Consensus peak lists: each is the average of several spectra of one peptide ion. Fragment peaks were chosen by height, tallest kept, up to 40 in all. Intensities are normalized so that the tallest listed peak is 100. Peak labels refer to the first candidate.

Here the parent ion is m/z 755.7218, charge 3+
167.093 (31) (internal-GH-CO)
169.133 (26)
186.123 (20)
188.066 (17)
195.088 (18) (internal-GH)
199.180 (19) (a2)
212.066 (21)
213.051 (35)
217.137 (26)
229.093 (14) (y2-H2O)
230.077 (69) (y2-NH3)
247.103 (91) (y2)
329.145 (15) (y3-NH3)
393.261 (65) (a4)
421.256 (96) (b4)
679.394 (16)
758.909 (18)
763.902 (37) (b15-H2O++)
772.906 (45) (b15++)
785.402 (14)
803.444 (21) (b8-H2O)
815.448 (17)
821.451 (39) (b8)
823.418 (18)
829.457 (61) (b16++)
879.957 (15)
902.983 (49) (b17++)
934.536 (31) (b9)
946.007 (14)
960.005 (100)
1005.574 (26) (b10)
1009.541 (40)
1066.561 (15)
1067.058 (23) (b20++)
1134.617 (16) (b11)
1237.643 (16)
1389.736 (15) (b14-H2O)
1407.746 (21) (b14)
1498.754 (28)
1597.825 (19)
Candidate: LIGHPTTTLAESVSHLFN[+0.9840]VNN (prob. 0.75) / LIGHPTTTLAESVSHLFNVN[+0.9840]N (prob. 0.15) / LIGHPTTTLAESVSHLFNVNN[+0.9840] (prob. 0.05)
These differ only in where the modification sits.
Source protein: Quinone oxidoreductase 2 (qorB, P39315)
Protein positions: 266-286

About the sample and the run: This sample is of Escherichia coli origin. Peptides were fragmented with HCD.